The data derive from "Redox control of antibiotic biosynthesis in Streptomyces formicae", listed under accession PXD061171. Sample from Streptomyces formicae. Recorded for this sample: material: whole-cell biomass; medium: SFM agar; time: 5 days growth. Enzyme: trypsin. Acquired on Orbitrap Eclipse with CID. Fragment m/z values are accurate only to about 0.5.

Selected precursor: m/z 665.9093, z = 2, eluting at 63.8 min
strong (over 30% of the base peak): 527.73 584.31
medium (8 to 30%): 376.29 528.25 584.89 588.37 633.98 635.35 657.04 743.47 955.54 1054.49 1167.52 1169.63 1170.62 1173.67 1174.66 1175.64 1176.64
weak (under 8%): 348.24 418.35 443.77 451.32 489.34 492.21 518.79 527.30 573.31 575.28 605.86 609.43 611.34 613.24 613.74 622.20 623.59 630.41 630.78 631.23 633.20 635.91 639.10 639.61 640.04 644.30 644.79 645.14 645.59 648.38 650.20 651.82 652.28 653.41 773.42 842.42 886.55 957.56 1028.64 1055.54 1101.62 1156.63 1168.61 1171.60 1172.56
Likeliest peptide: [TMTpro]-ALVGQLAAQR (0.90)
Formula: C52[13C]7H104N16[15N]2O16
Monoisotopic mass: 1329.8053 Da
Mass error: -1.0 ppm
Share of listed intensity explained: 18%
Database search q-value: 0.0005
Protein's organism: Streptomyces formicae
Stretches of unproven order: G4-Q5
Assignments: a1 348.24, b1 376.29, b2 489.34, b3 588.37, precursor-H2O(2+) 657.04, y7 743.47, b5 773.42, y8 842.42, b6 886.55, y9 955.54, b7 957.56, b8 1028.64, b9 1156.63